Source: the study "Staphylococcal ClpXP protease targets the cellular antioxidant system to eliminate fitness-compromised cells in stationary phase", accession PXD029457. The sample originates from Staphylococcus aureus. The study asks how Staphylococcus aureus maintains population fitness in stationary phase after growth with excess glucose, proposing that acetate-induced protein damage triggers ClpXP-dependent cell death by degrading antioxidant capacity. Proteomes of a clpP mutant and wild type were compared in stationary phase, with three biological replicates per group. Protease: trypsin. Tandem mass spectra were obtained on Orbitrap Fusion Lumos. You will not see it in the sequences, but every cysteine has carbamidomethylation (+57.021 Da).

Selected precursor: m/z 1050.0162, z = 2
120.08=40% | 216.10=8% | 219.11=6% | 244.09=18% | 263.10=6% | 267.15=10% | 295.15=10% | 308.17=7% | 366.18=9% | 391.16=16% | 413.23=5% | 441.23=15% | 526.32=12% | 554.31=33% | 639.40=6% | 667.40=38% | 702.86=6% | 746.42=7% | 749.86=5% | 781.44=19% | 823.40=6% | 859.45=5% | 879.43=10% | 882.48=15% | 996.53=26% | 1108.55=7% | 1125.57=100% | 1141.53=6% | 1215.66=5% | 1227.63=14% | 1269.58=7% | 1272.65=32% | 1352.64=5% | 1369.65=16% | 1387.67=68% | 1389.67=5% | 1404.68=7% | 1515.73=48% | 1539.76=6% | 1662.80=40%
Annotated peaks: 441.23 -> b4; 554.31 -> b5 +L; 667.40 -> b6 +I; 781.44 -> b7 +N; 882.48 -> b8 +T; 996.53 -> b9 +N; 1125.57 -> b10 +E; 1272.65 -> b11 +F; 1387.67 -> b12 +D; 1515.73 -> b13 +Q; 1662.80 -> b14 +F; 1108.55 -> b10-NH3; 1369.65 -> b12-H2O; 749.86 -> b13-NH3²⁺; 413.23 -> a4; 526.32 -> a5; 639.40 -> a6; 216.10 -> internal-NT; 219.11 -> internal-FA; 244.09 -> internal-NE; 263.10 -> internal-FD; 267.15 -> internal-FF-CO; 295.15 -> internal-FF; 308.17 -> internal-GHL; 366.18 -> internal-FFA; 391.16 -> internal-NEF; 120.08 -> immonium F
Rank 1: FVGHLINTNEFDQFFAIS
Assignment confidence: toss-up, 50%
Runners-up: FVGHIINTNEFDQFFAIS, toss-up, 50%
The sequence fits with Ile and with Leu.